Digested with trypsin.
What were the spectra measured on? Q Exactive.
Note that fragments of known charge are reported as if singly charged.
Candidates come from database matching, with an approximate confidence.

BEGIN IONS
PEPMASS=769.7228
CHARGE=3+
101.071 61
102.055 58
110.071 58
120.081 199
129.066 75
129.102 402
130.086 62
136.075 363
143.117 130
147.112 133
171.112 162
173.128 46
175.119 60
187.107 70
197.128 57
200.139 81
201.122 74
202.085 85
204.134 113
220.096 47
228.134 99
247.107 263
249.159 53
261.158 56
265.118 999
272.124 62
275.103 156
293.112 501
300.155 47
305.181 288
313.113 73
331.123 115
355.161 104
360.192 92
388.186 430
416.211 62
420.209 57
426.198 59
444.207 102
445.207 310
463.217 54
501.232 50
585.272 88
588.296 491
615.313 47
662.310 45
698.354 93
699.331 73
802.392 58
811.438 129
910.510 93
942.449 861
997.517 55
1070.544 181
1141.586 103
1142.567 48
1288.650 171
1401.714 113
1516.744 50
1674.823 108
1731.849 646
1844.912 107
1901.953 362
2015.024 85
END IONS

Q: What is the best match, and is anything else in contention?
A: {"EYLGLGASDIFAKPEQPADTGK": "99%"}

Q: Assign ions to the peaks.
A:
265.118 a2+
942.449 y9+
1731.849 y17+
293.112 b2+
588.296 y6+
388.186 b3-H2O+
129.102 y1-H2O+
136.075 imm(Y)
1901.953 y19+
445.207 b4-H2O+
305.181 y3+
120.081 imm(F)
1070.544 y10+
1288.650 y12+
171.112 internal LG
275.103 b2-H2O+
147.112 y1+
143.117 internal LG-CO
331.123 internal GASD
204.134 y2+
1674.823 y16+
355.161 internal PEQ
1141.586 y11+
228.134 internal GLG
2015.024 y20+
200.139 internal AK
129.066 internal GA
699.331 y7-NH3+
187.107 y2-NH3+
130.086 y1-NH3+
101.071 imm(Q)
426.198 internal EQPA
102.055 a1+
802.392 y15++
420.209 y4+
261.158 internal IF
463.217 b4+
615.313 b6-H2O+